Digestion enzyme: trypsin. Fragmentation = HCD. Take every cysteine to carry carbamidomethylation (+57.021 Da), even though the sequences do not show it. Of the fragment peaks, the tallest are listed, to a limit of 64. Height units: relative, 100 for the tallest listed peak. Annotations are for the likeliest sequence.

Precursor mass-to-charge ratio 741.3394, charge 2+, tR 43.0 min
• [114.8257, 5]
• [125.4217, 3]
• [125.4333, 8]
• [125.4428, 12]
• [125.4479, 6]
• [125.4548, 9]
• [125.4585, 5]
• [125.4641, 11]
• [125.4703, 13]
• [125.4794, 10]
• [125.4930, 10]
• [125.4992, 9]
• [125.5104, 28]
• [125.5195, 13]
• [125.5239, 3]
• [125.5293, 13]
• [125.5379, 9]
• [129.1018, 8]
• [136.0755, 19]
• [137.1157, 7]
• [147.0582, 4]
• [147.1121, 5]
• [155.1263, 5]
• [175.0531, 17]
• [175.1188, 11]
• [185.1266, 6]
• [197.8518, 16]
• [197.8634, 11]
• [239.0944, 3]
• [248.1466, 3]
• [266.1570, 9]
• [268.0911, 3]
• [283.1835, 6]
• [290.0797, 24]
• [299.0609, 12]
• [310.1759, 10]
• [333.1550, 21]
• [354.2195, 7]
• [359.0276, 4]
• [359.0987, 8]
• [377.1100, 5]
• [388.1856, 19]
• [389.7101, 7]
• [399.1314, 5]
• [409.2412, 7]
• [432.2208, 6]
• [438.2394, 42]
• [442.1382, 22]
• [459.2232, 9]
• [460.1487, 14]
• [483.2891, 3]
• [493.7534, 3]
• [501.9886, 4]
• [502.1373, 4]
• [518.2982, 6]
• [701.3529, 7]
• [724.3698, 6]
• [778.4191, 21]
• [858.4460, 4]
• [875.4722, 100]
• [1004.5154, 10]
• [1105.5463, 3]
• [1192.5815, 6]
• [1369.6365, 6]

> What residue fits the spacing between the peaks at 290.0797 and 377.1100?
The difference is 87.0303, which corresponds to serine (S), residue mass 87.0320.

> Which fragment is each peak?
136.0755 Y immonium
147.0582 a1
175.0531 b1
175.1188 y1
290.0797 b2
359.0987 b3-H2O
377.1100 b3
389.7101 y6++
438.2394 y7++
460.1487 b4-H2O
493.7534 y8-H2O++
518.2982 y4
778.4191 y6
858.4460 y7-NH3
875.4722 y7
1004.5154 y8
1192.5815 y10

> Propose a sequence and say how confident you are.
(carb)-MDSTEPPYSQKR, probability 99%